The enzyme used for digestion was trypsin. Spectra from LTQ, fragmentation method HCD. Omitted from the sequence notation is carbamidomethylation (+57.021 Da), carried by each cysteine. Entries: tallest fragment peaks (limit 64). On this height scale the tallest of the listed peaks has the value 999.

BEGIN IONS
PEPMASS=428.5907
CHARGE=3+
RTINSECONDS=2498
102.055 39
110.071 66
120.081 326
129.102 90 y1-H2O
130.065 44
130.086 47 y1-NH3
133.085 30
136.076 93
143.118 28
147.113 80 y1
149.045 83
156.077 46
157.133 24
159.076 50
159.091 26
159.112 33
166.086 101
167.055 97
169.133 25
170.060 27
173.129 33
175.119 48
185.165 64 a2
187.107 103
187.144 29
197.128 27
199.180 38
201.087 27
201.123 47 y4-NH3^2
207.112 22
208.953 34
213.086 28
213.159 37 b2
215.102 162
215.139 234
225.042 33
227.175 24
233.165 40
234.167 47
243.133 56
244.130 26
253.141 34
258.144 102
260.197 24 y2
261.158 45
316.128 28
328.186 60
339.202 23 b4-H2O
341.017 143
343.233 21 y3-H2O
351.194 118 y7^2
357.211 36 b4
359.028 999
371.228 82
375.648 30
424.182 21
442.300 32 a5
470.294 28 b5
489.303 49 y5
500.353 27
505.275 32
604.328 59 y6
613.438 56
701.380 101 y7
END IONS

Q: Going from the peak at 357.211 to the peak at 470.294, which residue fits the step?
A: Here the gap is 113.083, a match for leucine or isoleucine (L/I) with its residue mass of 113.084.

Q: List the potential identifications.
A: LVSGLIPDAGTLK
Assignment confidence: 0.99

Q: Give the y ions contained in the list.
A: y1, y2, y5, y6 and y7.

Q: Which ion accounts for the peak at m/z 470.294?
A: m/z: 470.294 | Ion: b5 | Description: the first 5 residues (LVSGL), charge 1+

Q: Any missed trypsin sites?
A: Zero.

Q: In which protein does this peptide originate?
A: (thale cress) hypothetical protein (AT9943_LOCUS9383, A0A7G2EKA0), residues 115 to 127 (other genes whose proteins hold it: 2).